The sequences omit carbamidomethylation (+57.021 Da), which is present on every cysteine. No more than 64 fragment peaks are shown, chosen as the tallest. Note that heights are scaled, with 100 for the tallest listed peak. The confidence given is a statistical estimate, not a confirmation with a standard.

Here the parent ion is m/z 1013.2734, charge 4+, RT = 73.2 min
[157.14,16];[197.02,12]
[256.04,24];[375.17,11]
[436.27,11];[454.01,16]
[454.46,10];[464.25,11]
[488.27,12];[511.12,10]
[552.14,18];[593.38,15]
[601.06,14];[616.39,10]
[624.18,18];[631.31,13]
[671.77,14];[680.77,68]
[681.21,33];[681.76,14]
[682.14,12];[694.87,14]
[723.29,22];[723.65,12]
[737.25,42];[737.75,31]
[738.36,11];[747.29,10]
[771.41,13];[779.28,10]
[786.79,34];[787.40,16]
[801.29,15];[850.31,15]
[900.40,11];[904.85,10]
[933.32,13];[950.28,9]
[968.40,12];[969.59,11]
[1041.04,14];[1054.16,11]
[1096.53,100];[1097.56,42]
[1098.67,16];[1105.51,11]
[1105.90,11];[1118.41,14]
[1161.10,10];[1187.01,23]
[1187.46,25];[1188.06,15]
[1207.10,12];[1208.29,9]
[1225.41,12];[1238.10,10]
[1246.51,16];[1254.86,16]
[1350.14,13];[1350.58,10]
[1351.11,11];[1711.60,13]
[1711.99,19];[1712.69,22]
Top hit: unassigned

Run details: Digest: trypsin. Spectra were acquired by HCD fragmentation. Fragment masses are of low resolution, good to about 0.5 m/z.